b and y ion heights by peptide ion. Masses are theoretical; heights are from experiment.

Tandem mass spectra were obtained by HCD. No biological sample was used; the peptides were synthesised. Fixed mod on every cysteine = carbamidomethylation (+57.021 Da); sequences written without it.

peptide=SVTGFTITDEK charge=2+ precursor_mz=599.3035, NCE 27
<pre>
1011.499;1.00 "y(9)",
187.108;0.38 "b(2)",
910.452;0.38 "y(8)",
706.362;0.33 "y(6)",
853.430;0.20 "y(7)",
506.253;0.15 "y(9)²⁺",
492.230;0.15 "y(4)",
605.314;0.12 "y(5)",
288.155;0.09 "b(3)",
276.155;0.09 "y(2)",
427.219;0.04 "y(7)²⁺",
391.182;0.04 "y(3)",
147.113;0.04 "y(1)",
345.177;0.02 "b(4)"
</pre>

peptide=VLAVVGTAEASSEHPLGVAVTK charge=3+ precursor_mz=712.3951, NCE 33
<pre>
284.197;1.00 "b(3)",
213.160;0.85 "b(2)",
712.873;0.52 "y(14)²⁺",
784.493;0.50 "y(8)",
827.426;0.49 "y(17)²⁺",
876.960;0.37 "y(18)²⁺",
383.265;0.33 "b(4)",
248.160;0.29 "y(2)",
147.113;0.21 "y(1)",
1224.658;0.18 "y(12)",
418.266;0.17 "y(4)",
1137.626;0.17 "y(11)",
1295.695;0.16 "y(13)",
921.552;0.15 "y(9)",
748.391;0.14 "y(15)²⁺",
798.915;0.13 "y(16)²⁺",
962.013;0.12 "y(20)²⁺",
648.351;0.12 "y(13)²⁺",
612.833;0.11 "y(12)²⁺",
347.229;0.09 "y(3)",
574.356;0.09 "y(6)",
926.494;0.08 "y(19)²⁺",
1424.738;0.07 "y(14)",
1050.594;0.06 "y(10)",
687.440;0.04 "y(7)",
859.460;0.04 "b(18)²⁺",
482.334;0.03 "b(5)"
</pre>

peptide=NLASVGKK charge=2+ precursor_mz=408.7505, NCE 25
<pre>
589.367;1.00 "y(6)",
228.134;0.32 "b(2)",
518.330;0.24 "y(5)",
351.729;0.09 "y(7)²⁺",
299.171;0.08 "b(3)",
147.113;0.06 "y(1)",
702.451;0.05 "y(7)",
332.229;0.05 "y(3)",
431.298;0.05 "y(4)",
275.208;0.02 "y(2)",
295.187;0.01 "y(6)²⁺",
386.203;0.01 "b(4)",
485.272;0.01 "b(5)",
259.668;0.01 "y(5)²⁺"
</pre>

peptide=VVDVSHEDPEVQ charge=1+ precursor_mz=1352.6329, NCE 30
<pre>
881.400;1.00 "b(8)",
766.373;0.38 "b(7)",
1206.564;0.26 "b(11)",
1107.495;0.23 "b(10)",
637.330;0.19 "b(6)",
853.369;0.15 "y(7)",
472.240;0.10 "y(4)",
940.401;0.09 "y(8)",
314.171;0.09 "b(3)",
1154.496;0.04 "y(10)",
500.271;0.04 "b(5)",
1039.469;0.04 "y(9)",
413.239;0.03 "b(4)",
978.453;0.03 "b(9)",
246.145;0.03 "y(2)",
199.144;0.02 "b(2)"
</pre>

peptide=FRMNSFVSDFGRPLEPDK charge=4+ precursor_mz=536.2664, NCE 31
<pre>
630.815;1.00 "y(11)²⁺",
680.349;0.41 "y(12)²⁺",
359.193;0.34 "y(3)",
636.292;0.32 "b(5)",
529.785;0.32 "y(9)²⁺",
783.361;0.31 "b(6)",
587.299;0.22 "y(10)²⁺",
147.113;0.20 "y(1)",
549.260;0.08 "b(4)",
456.251;0.07 "y(8)²⁺",
698.372;0.07 "y(6)",
262.140;0.05 "y(2)",
882.429;0.05 "b(7)",
854.420;0.04 "y(15)²⁺",
601.319;0.03 "y(5)",
753.883;0.03 "y(13)²⁺",
318.650;0.03 "b(5)²⁺",
911.495;0.03 "y(8)",
488.235;0.02 "y(4)",
304.177;0.02 "b(2)",
392.184;0.02 "b(6)²⁺",
435.217;0.02 "b(3)",
1260.622;0.01 "y(11)",
485.234;0.01 "b(8)²⁺",
797.399;0.01 "y(14)²⁺"
</pre>

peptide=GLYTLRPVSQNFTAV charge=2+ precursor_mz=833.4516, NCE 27
<pre>
704.409;1.00 "b(6)",
900.530;0.55 "b(8)",
1229.664;0.52 "b(11)",
739.394;0.44 "b(13)²⁺",
688.870;0.43 "b(12)²⁺",
1115.621;0.41 "b(10)",
1376.732;0.40 "b(12)",
615.336;0.32 "b(11)²⁺",
189.123;0.22 "y(2)",
290.171;0.20 "y(3)",
987.562;0.19 "b(9)",
774.912;0.19 "b(14)²⁺",
962.494;0.16 "y(9)",
435.224;0.15 "b(4)",
334.176;0.14 "b(3)",
1118.595;0.14 "y(10)",
1231.679;0.13 "y(11)",
1477.780;0.10 "b(13)",
1332.727;0.10 "y(12)",
171.113;0.09 "b(2)",
558.314;0.07 "b(10)²⁺",
118.086;0.06 "y(1)",
437.239;0.05 "y(4)",
666.867;0.05 "y(12)²⁺",
548.308;0.04 "b(5)",
679.341;0.03 "y(6)",
1495.790;0.03 "y(13)",
551.282;0.02 "y(5)"
</pre>

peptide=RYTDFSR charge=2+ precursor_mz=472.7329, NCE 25
<pre>
409.219;1.00 "y(3)",
536.246;0.96 "b(4)",
788.357;0.28 "y(6)",
175.119;0.21 "y(1)",
770.347;0.20 "b(6)",
683.315;0.16 "b(5)",
625.294;0.07 "y(5)",
524.246;0.02 "y(4)",
421.219;0.01 "b(3)",
262.151;0.01 "y(2)",
320.172;0.01 "b(2)"
</pre>

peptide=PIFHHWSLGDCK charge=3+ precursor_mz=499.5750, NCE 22
<pre>
595.791;1.00 "b(10)²⁺",
643.790;0.97 "y(10)²⁺",
307.143;0.72 "y(2)",
211.144;0.42 "b(2)",
700.332;0.37 "y(11)²⁺",
501.727;0.35 "y(8)²⁺",
409.708;0.33 "b(6)²⁺",
679.308;0.32 "y(6)",
632.330;0.31 "b(5)",
453.224;0.26 "b(7)²⁺",
570.256;0.17 "y(9)²⁺",
592.276;0.16 "y(5)",
147.113;0.15 "y(1)",
865.387;0.15 "y(7)",
479.192;0.14 "y(4)",
316.669;0.13 "b(5)²⁺",
433.197;0.11 "y(7)²⁺",
675.806;0.11 "b(11)²⁺",
509.767;0.08 "b(8)²⁺",
1002.446;0.07 "y(8)",
358.213;0.04 "b(3)"
</pre>

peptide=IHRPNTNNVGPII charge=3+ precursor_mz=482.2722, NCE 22
<pre>
552.289;1.00 "b(10)²⁺",
657.357;0.48 "b(12)²⁺",
132.102;0.30 "y(1)",
600.815;0.27 "b(11)²⁺",
523.778;0.15 "b(9)²⁺",
474.244;0.11 "b(8)²⁺",
1103.570;0.03 "b(10)",
245.186;0.03 "y(2)",
342.239;0.03 "y(3)",
399.260;0.03 "y(4)",
407.251;0.02 "b(3)",
1046.549;0.02 "b(9)",
666.363;0.02 "y(12)²⁺",
417.222;0.01 "b(7)²⁺",
251.150;0.01 "b(2)"
</pre>

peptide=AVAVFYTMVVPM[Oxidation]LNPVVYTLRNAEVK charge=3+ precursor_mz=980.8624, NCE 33
<pre>
242.150;1.00 "b(3)",
1388.790;0.75 "y(12)",
930.506;0.73 "y(16)²⁺",
171.113;0.50 "b(2)",
341.218;0.38 "b(4)",
1502.833;0.25 "y(13)",
1093.600;0.24 "y(9)",
1192.668;0.19 "y(10)",
1860.005;0.16 "y(16)",
1615.917;0.14 "y(14)",
980.040;0.11 "y(17)²⁺",
752.398;0.10 "b(7)",
246.181;0.08 "y(2)",
488.287;0.08 "b(5)",
1178.628;0.07 "b(11)",
375.224;0.07 "y(3)",
147.113;0.07 "y(1)",
1145.619;0.06 "y(20)²⁺",
1552.790;0.06 "b(14)",
829.489;0.06 "y(7)",
694.898;0.06 "y(12)²⁺",
883.438;0.05 "b(8)",
751.920;0.04 "y(13)²⁺",
1081.575;0.04 "b(10)",
982.507;0.04 "b(9)"
</pre>